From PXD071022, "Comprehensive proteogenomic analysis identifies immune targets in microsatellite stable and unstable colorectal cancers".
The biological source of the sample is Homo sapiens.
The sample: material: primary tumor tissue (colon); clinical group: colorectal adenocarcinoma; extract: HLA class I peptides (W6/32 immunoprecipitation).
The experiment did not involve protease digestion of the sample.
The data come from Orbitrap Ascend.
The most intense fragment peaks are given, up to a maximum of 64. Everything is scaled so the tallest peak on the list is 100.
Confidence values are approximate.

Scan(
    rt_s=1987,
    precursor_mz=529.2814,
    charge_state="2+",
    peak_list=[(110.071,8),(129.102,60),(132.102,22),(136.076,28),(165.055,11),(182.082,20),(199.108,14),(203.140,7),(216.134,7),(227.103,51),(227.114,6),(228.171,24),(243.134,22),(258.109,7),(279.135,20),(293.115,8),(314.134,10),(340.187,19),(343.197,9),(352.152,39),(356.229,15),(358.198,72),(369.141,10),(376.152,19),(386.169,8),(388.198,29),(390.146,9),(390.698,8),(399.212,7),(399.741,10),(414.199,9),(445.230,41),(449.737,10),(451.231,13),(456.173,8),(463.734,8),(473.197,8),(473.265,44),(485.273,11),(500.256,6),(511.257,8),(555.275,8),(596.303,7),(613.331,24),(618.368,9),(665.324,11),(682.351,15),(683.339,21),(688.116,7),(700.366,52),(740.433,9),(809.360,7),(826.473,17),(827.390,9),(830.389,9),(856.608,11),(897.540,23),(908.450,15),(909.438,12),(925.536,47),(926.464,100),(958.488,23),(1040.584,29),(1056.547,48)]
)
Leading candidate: VKQEQSPEL (99%)
PTMs: none; Formula: C45H76N12O17; Error: +2.9 ppm; Explained intensity: 50%; Cleavages seen: 8 of 8; Observed mass: 1056.548 Da
Interpreted peaks:
mz,ion
926.46,b8+
358.20,y3+
700.37,b6+
227.10,internal PE
445.23,y4+
613.33,b5+
228.17,b2+
958.49,y8+
132.10,y1+
243.13,y2-H2O+
683.34,b6-NH3+
340.19,y3-H2O+
356.23,b3+
682.35,b6-H2O+
908.45,b8-H2O+
199.11,internal PE-CO
909.44,b8-NH3+
485.27,b4+
314.13,internal SPE
830.39,y7+
386.17,internal QEQ
463.73,b8++
555.28,y5-H2O+
473.20,internal QEQS
390.70,b7-NH3++
258.11,internal QE
399.21,b7++
596.30,b5-NH3+